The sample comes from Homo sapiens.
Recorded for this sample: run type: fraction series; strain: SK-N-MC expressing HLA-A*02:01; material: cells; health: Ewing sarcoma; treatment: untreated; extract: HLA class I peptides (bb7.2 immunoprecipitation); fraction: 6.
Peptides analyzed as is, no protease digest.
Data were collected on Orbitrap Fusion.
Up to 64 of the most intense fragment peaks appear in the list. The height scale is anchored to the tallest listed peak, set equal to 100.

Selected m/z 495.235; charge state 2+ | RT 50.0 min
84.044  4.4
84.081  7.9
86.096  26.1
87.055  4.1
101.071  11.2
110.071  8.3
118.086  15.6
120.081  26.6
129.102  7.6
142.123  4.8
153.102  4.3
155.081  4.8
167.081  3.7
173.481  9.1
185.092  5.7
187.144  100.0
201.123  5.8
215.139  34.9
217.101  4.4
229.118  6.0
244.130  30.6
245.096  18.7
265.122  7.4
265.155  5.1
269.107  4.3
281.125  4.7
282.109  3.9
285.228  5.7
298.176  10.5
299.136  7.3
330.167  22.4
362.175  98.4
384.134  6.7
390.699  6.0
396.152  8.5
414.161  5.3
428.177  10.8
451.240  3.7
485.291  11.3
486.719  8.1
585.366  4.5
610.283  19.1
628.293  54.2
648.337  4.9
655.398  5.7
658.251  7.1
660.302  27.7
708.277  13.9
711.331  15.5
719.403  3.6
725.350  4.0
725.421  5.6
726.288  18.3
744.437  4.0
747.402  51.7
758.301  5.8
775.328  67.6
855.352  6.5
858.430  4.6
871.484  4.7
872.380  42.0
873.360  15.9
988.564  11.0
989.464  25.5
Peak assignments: immonium L/I = 86.096; immonium N = 87.055; y1 = 118.086; internal PS-H2O = 167.081; internal PS = 185.092; a2 = 187.144; y2-CH4SO = 201.123; b2 = 215.139; internal PM[Oxidation]-CO = 217.101; internal ID = 229.118; internal PM[Oxidation] = 245.096; y2 = 265.122; internal PSN-H2O = 281.125; y3-CH4SO = 298.176; internal PSN = 299.136; b3 = 330.167; y3 = 362.175; internal DPSN = 414.161; p-NH3^2+ = 486.719; b6-H2O = 610.283; b6 = 628.293; y6 = 660.302; y7-CH4SO = 711.331; b7 = 725.350; y7-NH3 = 758.301; y7 = 775.328; b8-NH3 = 855.352; b8 = 872.380; p = 989.464
Plausible peptides:
#1 TIDPSNPM[Oxidation]V	0.99
Chemical formula: C41H68N10O16S; Calculated monoisotopic mass: 988.4535 Da; Stretches of unproven order: T1-I2, P4-N6